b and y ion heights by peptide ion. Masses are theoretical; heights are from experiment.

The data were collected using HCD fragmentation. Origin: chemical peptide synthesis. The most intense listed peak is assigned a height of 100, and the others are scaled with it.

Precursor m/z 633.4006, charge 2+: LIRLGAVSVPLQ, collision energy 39
* 147.076;100 <y1>
* 227.175;3 <b2>
* 260.160;45 <y2>
* 312.713;1 <b6^2>
* 357.213;69 <y3>
* 362.247;1 <b7^2>
* 383.277;9 <b3>
* 405.763;2 <b8^2>
* 455.298;1 <b9^2>
* 456.282;2 <y4>
* 496.361;2 <b4>
* 553.382;2 <b5>
* 624.419;11 <b6>
* 723.488;10 <b7>
* 810.520;60 <b8>
* 909.588;46 <b9>
* 1006.641;2 <b10>
* 1039.626;1 <y10>
* 1119.725;6 <b11>

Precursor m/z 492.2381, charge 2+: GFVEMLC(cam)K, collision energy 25
* 147.113;6 <y1>
* 205.097;56 <b2>
* 304.166;17 <b3>
* 307.143;19 <y2>
* 340.659;2 <y5^2>
* 390.193;30 <y6^2>
* 420.228;14 <y3>
* 433.208;4 <b4>
* 463.727;4 <y7^2>
* 551.268;41 <y4>
* 564.249;1 <b5>
* 680.311;100 <y5>
* 779.379;94 <y6>

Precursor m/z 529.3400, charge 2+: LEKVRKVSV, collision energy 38
* 118.086;13 <y1>
* 205.118;34 <y2>
* 243.134;23 <b2>
* 408.277;39 <y7^2>
* 427.285;13 <b7^2>
* 432.282;9 <y4>
* 472.798;20 <y8^2>
* 588.383;33 <y5>
* 626.398;7 <b5>
* 687.451;65 <y6>
* 754.493;24 <b6>
* 815.546;100 <y7>
* 853.562;12 <b7>
* 944.589;50 <y8>

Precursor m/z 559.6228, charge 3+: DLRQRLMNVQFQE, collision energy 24
* 148.060;58 <y1>
* 229.118;5 <b2>
* 423.187;3 <y3>
* 514.277;9 <b8^2>
* 563.811;21 <b9^2>
* 627.840;100 <b10^2>
* 701.375;59 <b11^2>
* 765.404;57 <b12^2>

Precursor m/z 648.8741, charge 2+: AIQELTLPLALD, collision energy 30
* 134.045;12 <y1>
* 185.128;44 <b2>
* 247.129;100 <y2>
* 313.187;32 <b3>
* 318.166;7 <y3>
* 442.230;31 <b4>
* 528.303;89 <y5>
* 555.314;25 <b5>
* 641.387;34 <y6>
* 656.361;31 <b6>
* 769.445;28 <b7>
* 866.498;14 <b8>
* 979.582;9 <b9>

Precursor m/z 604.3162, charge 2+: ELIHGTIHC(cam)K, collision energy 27
* 147.113;5 <y1>
* 243.134;38 <b2>
* 307.143;46 <y2>
* 356.218;3 <b3>
* 426.711;100 <y7^2>
* 444.202;19 <y3>
* 451.248;3 <b8^2>
* 483.253;63 <y8^2>
* 493.277;24 <b4>
* 531.263;22 <b9^2>
* 539.795;17 <y9^2>
* 550.298;5 <b5>
* 557.286;6 <y4>
* 651.346;7 <b6>
* 658.334;7 <y5>
* 715.356;80 <y6>
* 764.430;6 <b7>
* 852.414;61 <y7>
* 901.489;20 <b8>
* 965.499;15 <y8>
* 1061.520;5 <b9>

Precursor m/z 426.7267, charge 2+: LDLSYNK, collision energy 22
* 147.113;3 <y1>
* 229.118;63 <b2>
* 261.156;7 <y2>
* 312.671;6 <y5^2>
* 342.202;6 <b3>
* 370.185;1 <y6^2>
* 424.219;14 <y3>
* 429.234;2 <b4>
* 511.251;43 <y4>
* 592.298;1 <b5>
* 624.335;100 <y5>
* 706.341;1 <b6>
* 739.362;63 <y6>

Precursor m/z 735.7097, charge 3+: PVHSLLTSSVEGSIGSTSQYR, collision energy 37
* 175.119;25 <y1>
* 197.128;11 <b2>
* 334.187;7 <b3>
* 338.182;10 <y2>
* 374.721;6 <b7^2>
* 534.303;20 <b5>
* 553.273;14 <y4>
* 604.320;5 <b12^2>
* 647.388;27 <b6>
* 654.321;11 <y5>
* 741.353;19 <y6>
* 748.435;11 <b7>
* 798.374;100 <y7>
* 835.467;5 <b8>
* 911.458;17 <y8>
* 922.499;9 <b9>
* 998.490;7 <y9>
* 1055.512;29 <y10>
* 1184.554;12 <y11>

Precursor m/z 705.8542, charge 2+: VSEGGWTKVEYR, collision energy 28
* 175.119;8 <y1>
* 187.108;10 <b2>
* 316.150;1 <b3>
* 338.182;56 <y2>
* 373.172;1 <b4>
* 398.222;1 <y6^2>
* 430.193;3 <b5>
* 467.225;19 <y3>
* 491.261;4 <y7^2>
* 519.772;11 <y8^2>
* 548.283;56 <y9^2>
* 566.293;22 <y4>
* 612.804;63 <y10^2>
* 616.273;4 <b6>
* 656.320;100 <y11^2>
* 694.388;22 <y5>
* 717.320;4 <b7>
* 795.436;45 <y6>
* 845.415;4 <b8>
* 944.484;7 <b9>
* 981.515;12 <y7>
* 1038.537;15 <y8>
* 1073.526;24 <b10>
* 1095.558;29 <y9>
* 1224.601;15 <y10>
* 1236.589;3 <b11>
* 1311.633;7 <y11>

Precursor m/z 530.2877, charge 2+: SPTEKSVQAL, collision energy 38
* 132.102;100 <y1>
* 185.092;58 <b2>
* 203.139;66 <y2>
* 272.142;1 <b5^2>
* 286.140;14 <b3>
* 331.198;5 <y3>
* 365.193;3 <b7^2>
* 415.182;32 <b4>
* 429.222;3 <b8^2>
* 486.772;5 <y9^2>
* 517.298;6 <y5>
* 543.277;23 <b5>
* 630.309;27 <b6>
* 645.393;12 <y6>
* 729.378;14 <b7>
* 774.436;8 <y7>
* 857.436;14 <b8>
* 875.483;15 <y8>
* 928.473;5 <b9>

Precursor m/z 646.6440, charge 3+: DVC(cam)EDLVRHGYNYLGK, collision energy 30
* 147.113;8 <y1>
* 204.134;11 <y2>
* 215.103;13 <b2>
* 317.218;5 <y3>
* 375.133;6 <b3>
* 480.282;2 <y4>
* 554.288;6 <y9^2>
* 562.761;1 <b9^2>
* 591.272;2 <b10^2>
* 594.325;2 <y5>
* 603.823;5 <y10^2>
* 619.203;1 <b5>
* 660.365;8 <y11^2>
* 672.804;2 <b11^2>
* 717.878;24 <y12^2>
* 729.825;6 <b12^2>
* 757.388;2 <y6>
* 782.399;34 <y13^2>
* 811.357;4 <b13^2>
* 814.409;4 <y7>
* 862.415;100 <y14^2>
* 867.899;2 <b14^2>
* 896.410;2 <b15^2>
* 951.468;3 <y8>
* 987.456;1 <b8>